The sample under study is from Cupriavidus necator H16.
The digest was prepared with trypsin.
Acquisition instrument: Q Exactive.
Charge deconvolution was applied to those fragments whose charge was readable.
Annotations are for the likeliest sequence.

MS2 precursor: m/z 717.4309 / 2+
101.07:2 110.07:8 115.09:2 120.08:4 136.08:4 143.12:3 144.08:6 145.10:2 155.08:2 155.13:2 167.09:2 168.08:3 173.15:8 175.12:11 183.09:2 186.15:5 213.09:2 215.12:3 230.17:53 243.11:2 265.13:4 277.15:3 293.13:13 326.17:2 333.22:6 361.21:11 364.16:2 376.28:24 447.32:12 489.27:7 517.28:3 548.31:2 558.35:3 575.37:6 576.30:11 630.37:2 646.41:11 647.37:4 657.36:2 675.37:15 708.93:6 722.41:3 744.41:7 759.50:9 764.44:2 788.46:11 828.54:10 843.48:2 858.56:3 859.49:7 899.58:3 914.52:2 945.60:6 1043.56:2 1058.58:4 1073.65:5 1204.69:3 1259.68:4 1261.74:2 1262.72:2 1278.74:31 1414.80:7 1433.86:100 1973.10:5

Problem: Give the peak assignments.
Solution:
* 376.28 = y1
* 447.32 = y2
* 575.37 = y3
* 646.41 = y4
* 759.50 = y5
* 858.56 = y6
* 945.60 = y7
* 1073.65 = y8
* 361.21 = b1
* 489.27 = b2
* 576.30 = b3
* 675.37 = b4
* 788.46 = b5
* 859.49 = b6
* 1058.58 = b8
* 558.35 = y3-17
* 657.36 = b4-18
* 333.22 = a1
* 548.31 = a3
* 647.37 = a4
* 1433.86 = precursor
* 101.07 = imm Q
* 230.17 = intact tag

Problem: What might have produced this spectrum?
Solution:
1. (tmt)-MQSVIAQAK(tmt), 99%

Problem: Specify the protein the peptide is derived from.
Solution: Glutamate 5-kinase (proB, Q0K6P7), residues 1 to 9.

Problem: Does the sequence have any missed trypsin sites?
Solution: Count: 0.